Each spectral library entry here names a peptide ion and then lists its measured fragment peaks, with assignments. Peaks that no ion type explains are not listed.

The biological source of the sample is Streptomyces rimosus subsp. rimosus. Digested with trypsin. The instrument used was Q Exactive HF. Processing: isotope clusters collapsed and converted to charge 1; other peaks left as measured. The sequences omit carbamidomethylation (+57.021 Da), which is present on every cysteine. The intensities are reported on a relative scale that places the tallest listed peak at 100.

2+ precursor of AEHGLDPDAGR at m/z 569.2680
86.097|7 = imm(L/I)
102.056|3 = imm(E)
110.072|78 = imm(H)
112.088|5 = imm(R-NH3)
158.093|4 = y1-NH3
173.093|7 = a2
175.119|17 = y1
195.088|14 = int(HG)
201.088|2 = b2
249.099|4 = int(EH-H2O)
267.110|5 = int(EH)
286.150|2 = y3-NH3
303.179|48 = y3
308.172|4 = int(HGL)
320.136|13 = b3-H2O
338.146|21 = b3
395.167|10 = b4
423.198|20 = int(HGLD)
480.257|2 = a5
498.234|2 = y5-NH3
508.251|4 = b5
515.259|100 = y5
623.278|14 = b6
630.285|10 = y6
743.369|11 = y7
800.391|56 = y8
919.444|5 = y9-H2O
937.452|68 = y9
Probability: 99%

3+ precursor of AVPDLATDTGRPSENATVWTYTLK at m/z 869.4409
185.093|17 = int(PS)
201.124|9 = int(TV)
213.088|74 = int(PD)
260.198|9 = y2
288.118|21 = int(ATD)
326.172|41 = int(PDL)
361.245|11 = y3
397.209|16 = int(PDLA)
524.311|11 = y4
625.358|10 = y5
811.437|22 = y6
1509.756|8 = y13
1722.879|14 = y15
1823.936|48 = y16
1938.961|41 = y17
2040.008|99 = y18
2093.052|13 = y19-H2O
2111.047|100 = y19
2206.125|9 = y20-H2O
2224.131|59 = y20
2321.146|10 = y21-H2O
2339.156|55 = y21
2418.183|13 = y22-H2O
2436.212|70 = y22
Probability: 99%

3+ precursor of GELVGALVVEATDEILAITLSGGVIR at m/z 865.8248
185.129|7 = int(AL)
187.072|15 = b2
187.143|5 = int(IT-CO)
197.128|5 = int(IT-H2O)
201.124|10 = int(LS)
215.140|9 = int(IT)
229.119|13 = int(VE)
242.150|6 = int(GAL)
243.134|6 = int(EL)
288.203|7 = y2
300.156|39 = b3
341.219|6 = int(LVGA)
371.231|6 = a4
399.224|9 = b4
444.294|10 = y4
499.286|6 = a6
501.316|52 = y5
527.283|17 = b6
588.348|69 = y6
612.373|5 = a7
640.369|25 = b7
701.434|56 = y7
739.438|20 = b8
802.481|100 = y8
915.567|58 = y9
986.606|63 = y10
1099.695|40 = y11
1383.701|16 = b14
1496.781|8 = b15
Probability: 99%